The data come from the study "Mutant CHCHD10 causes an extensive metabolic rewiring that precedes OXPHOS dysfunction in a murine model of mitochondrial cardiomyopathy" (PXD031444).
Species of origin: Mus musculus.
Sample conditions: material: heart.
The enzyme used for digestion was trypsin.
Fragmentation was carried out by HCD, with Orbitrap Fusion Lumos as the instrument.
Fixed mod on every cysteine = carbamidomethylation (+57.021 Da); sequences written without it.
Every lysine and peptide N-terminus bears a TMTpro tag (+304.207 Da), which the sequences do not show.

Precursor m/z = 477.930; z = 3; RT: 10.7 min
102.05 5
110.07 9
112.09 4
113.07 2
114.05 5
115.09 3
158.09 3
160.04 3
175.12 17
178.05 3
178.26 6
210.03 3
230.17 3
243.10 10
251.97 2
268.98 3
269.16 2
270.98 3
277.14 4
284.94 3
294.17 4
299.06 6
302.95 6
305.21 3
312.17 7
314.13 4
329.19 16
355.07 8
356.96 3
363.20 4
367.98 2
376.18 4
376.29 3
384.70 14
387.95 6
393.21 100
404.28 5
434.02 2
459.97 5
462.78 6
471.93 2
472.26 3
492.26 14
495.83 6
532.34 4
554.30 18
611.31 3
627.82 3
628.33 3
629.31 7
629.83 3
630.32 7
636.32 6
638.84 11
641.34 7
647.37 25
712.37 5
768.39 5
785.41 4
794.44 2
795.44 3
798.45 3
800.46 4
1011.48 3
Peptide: VQDHRYPGR (confidence 99%)
Mods: only the fixed ones; Calculated mass: 1430.7703 Da; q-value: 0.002; Protein's organism: Mus musculus; Measured neutral mass: 1430.768 Da
Peak annotations: 393.21 y6++, 647.37 b3, 175.12 y1, 329.19 y3, 492.26 y4, 384.70 y6-NH3++, 110.07 imm. H, 312.17 y3-NH3, 404.28 b1, 768.39 y6-NH3, 785.41 y6, 294.17 int HR, 112.09 imm. R-NH3, 532.34 b2, 472.26 precursor-NH3+++, 305.21 intact tag, 1011.48 y8-NH3, 376.29 a1, 158.09 y1-NH3, 471.93 precursor-H2O+++